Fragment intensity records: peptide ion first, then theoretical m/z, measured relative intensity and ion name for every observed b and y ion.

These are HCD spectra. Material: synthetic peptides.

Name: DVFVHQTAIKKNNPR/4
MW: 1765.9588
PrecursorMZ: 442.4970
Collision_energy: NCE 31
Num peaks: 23
175.119 5 y1
215.103 15 b2
272.172 5 y2
314.680 9 y5²⁺
378.727 10 y6²⁺
386.215 3 y3
423.243 1 b11³⁺
435.269 5 y7²⁺
436.249 100 y11³⁺
461.258 2 b12³⁺
469.272 26 y12³⁺
470.788 5 y8²⁺
500.258 18 y4
518.295 61 y13³⁺
521.312 12 y9²⁺
585.341 21 y10²⁺
628.353 15 y5
653.871 37 y11²⁺
703.405 3 y12²⁺
756.448 6 y6
869.532 2 y7
940.569 1 y8
1041.616 3 y9

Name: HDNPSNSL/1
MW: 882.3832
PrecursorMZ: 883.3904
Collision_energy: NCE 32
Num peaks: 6
253.093 46 b2
367.136 100 b3
517.262 65 y5
631.305 21 y6
665.264 29 b6
752.296 20 b7

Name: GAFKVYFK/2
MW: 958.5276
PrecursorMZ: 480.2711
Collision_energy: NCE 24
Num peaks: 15
129.066 18 b2
147.113 41 y1
276.134 8 b3
294.181 23 y2
342.708 5 y5²⁺
404.229 6 b4
416.242 100 y6²⁺
451.760 22 y7²⁺
457.245 22 y3
503.298 20 b5
556.313 45 y4
666.361 23 b6
684.408 40 y5
813.429 29 b7
831.476 34 y6

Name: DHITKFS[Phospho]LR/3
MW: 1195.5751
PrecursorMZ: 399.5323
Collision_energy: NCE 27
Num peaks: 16
175.119 13 y1
253.093 100 b2
288.203 17 y2
298.164 2 b5²⁺
301.639 5 y4²⁺
365.686 7 y5²⁺
366.177 31 b3
371.698 6 b6²⁺
416.210 13 y6²⁺
455.201 7 y3
467.225 16 b4
472.752 11 y7²⁺
595.320 3 b5
602.270 4 y4
730.365 6 y5
831.412 5 y6

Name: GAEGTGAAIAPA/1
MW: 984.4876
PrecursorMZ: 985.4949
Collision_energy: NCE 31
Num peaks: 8
187.108 47 y2
258.108 18 b3
258.145 16 y3
416.178 20 b5
544.236 31 b7
615.273 100 b8
728.357 44 b9
799.394 25 b10

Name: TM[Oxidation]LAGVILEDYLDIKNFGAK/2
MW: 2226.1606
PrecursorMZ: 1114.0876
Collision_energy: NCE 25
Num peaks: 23
249.090 29 b2
362.174 29 b3
433.212 43 b4
490.233 29 b5
536.283 43 y5
589.301 57 b6
664.378 43 y6
702.385 43 b7
777.462 43 y7
815.470 14 b8
892.489 29 y8
897.985 29 y16²⁺
933.504 14 y17²⁺
944.512 14 b9
990.046 43 y18²⁺
1059.539 14 b10
1168.636 43 y10
1283.663 57 y11
1412.706 86 y12
1450.713 14 b13
1525.790 86 y13
1638.874 100 y14
1794.964 43 y16

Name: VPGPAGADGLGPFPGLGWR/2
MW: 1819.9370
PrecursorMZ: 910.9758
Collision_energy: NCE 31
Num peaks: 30
175.119 12 y1
197.128 9 b2
254.150 3 b3
351.203 1 b4
418.220 8 y3
422.240 4 b5
479.261 3 b6
531.304 2 y4
550.298 4 b7
588.325 3 y5
665.325 9 b8
685.378 32 y6
722.347 3 b9
784.404 23 y16²⁺
812.915 13 y17²⁺
832.446 3 y7
835.431 6 b10
861.442 100 y18²⁺
892.452 3 b11
929.499 22 y8
986.521 53 y9
1099.605 10 y10
1136.573 3 b13
1156.626 55 y11
1271.653 30 y12
1342.690 11 y13
1399.712 22 y14
1470.749 9 y15
1567.802 4 y16
1624.823 25 y17

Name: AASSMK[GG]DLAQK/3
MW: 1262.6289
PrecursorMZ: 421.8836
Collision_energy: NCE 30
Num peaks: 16
143.081 99 b2
147.113 66 y1
230.114 9 b3
275.171 28 y2
346.208 69 y3
408.732 13 y6²⁺
459.293 48 y4
474.253 41 y7²⁺
517.769 20 y8²⁺
561.285 18 y9²⁺
574.320 100 y5
596.803 7 y10²⁺
805.351 3 b7
816.457 57 y6
947.498 27 y7
1034.530 8 y8

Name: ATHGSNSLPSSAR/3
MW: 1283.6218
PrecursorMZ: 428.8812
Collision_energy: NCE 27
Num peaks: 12
175.119 2 y1
259.140 26 y5²⁺
310.151 2 b3
328.143 3 b7²⁺
333.188 3 y3
367.172 2 b4
420.220 11 y4
454.204 2 b5
517.273 100 y5
568.247 3 b6
655.279 31 b7
768.363 2 b8